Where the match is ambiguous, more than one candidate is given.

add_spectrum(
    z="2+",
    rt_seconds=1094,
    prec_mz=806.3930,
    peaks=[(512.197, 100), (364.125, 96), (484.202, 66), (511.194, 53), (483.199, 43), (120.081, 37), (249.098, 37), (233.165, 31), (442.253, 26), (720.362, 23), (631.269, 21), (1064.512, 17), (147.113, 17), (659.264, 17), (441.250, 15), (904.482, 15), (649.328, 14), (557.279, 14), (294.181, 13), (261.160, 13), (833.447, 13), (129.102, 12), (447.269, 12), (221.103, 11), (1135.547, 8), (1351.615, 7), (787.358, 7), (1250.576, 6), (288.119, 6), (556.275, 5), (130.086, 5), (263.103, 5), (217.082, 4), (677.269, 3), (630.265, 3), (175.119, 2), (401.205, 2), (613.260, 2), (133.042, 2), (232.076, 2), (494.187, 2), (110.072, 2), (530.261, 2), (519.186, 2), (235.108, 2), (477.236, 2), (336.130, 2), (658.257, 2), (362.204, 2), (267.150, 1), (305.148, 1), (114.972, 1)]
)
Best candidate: FLTDAC(cam)ALASDK(cam)SR (confidence 0.75)
Interpreted peaks:
120.081 → immonium F
133.042 → immonium C(cam)
175.119 → y1+
233.165 → a2+
261.160 → b2+
288.119 → internal-TDA
362.204 → b3+
401.205 → internal-LTDA
447.269 → y3+
477.236 → b4+
530.261 → b5-H2O+
649.328 → y5+
720.362 → y6+
833.447 → y7+
904.482 → y8+
1064.512 → y9+
1135.547 → y10+
1250.576 → y11+
1351.615 → y12+

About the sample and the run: Sample source (organism): Homo sapiens. Conditions of this sample: strain: HEK293T; material: cell lysate; genotype: transient expression of GFP-TLNRD1; treatment: GFP-TLNRD1 bait; medium: DMEM with 10% fetal bovine serum; extract: GFP-Trap pulldown. Enzyme: trypsin. Acquired on Orbitrap Fusion Lumos with HCD.